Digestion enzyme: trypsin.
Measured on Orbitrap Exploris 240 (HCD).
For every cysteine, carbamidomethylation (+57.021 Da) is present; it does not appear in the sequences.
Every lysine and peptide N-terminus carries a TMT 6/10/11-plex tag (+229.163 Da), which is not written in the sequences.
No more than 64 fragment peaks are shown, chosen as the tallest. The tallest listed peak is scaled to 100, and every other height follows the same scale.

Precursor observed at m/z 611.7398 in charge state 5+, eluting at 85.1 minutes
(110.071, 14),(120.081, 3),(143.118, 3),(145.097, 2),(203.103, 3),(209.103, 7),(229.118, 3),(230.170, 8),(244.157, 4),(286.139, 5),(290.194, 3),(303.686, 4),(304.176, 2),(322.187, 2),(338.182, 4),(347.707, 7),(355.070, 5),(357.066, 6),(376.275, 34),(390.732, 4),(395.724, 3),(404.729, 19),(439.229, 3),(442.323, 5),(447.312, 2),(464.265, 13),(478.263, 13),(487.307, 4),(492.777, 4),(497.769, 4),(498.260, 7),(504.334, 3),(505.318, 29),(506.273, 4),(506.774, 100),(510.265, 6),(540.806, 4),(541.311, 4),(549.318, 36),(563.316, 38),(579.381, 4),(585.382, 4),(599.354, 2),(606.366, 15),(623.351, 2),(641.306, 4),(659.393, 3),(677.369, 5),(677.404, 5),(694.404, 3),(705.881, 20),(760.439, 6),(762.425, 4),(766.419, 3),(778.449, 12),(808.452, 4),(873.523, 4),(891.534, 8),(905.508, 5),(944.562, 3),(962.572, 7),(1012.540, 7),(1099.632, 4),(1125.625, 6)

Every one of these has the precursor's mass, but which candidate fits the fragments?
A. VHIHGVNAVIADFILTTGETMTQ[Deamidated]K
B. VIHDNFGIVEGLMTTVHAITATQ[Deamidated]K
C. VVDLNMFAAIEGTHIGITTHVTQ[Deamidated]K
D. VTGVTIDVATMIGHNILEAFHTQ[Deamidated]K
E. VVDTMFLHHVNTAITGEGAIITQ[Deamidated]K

Result: B, VIHDNFGIVEGLMTTVHAITATQ[Deamidated]K. The matched b and y ions number 6 for A, 25 for B, 5 for C, 5 for D and 4 for E.

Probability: 98%
Annotation: 110.071 H immonium, 120.081 F immonium, 203.103 internal TT, 209.103 internal HA, 229.118 internal VE, 230.170 whole tag, 286.139 internal VEG, 290.194 b3++, 303.686 y3++, 322.187 internal HAI, 338.182 internal TVH, 347.707 b4++, 376.275 y1, 395.724 b5-H2O++, 404.729 b5++, 439.229 internal TTVH, 442.323 b2, 478.263 b6++, 487.307 y2-H2O, 497.769 b7-H2O++, 498.260 b7-NH3++, 505.318 y2, 506.774 b7++, 541.311 y8-H2O++, 563.316 b8++, 579.381 b3, 606.366 y3, 659.393 y4-H2O, 677.369 b10++, 677.404 y4, 694.404 b4, 705.881 b11++, 760.439 y5-H2O, 762.425 b12++, 766.419 y12++, 778.449 y5, 808.452 b5, 873.523 y6-H2O, 891.534 y6, 944.562 y7-H2O, 962.572 y7, 1012.540 b7, 1099.632 y8, 1125.625 b8